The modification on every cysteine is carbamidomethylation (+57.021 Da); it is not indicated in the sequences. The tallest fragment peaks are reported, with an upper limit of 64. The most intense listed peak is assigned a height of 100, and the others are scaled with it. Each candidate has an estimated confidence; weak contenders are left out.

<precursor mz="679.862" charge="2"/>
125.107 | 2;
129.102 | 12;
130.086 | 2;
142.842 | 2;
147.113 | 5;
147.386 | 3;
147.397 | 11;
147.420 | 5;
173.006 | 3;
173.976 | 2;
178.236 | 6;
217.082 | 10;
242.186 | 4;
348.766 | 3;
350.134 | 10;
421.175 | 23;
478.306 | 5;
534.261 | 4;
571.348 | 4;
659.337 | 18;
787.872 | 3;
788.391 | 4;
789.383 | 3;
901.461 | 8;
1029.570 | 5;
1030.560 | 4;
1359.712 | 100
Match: SEIKLEPTDAQK
Probability: 99%
Molecular formula: C58H99N15O22
Intensity explained: 28%
Backbone bonds with an ion: 6 of 11
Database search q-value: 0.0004
Neutral mass: 1357.709 Da
Order taken from the database: S1-E2, P7-Q11
Peak annotations: 129.102 -> y1-H2O; 130.086 -> y1-NH3; 147.113 -> y1; 217.082 -> b2; 534.261 -> b10-NH3 2+; 571.348 -> b5; 659.337 -> y6; 788.391 -> y7; 901.461 -> y8; 1029.570 -> y9

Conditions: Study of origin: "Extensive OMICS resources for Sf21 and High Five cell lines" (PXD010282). Organisms in this study: Spodoptera frugiperda and Trichoplusia ni. Protein cleavage by trypsin. Peaks come from MaxQuant's processed lists, in which most multiply charged fragments are given as 1+.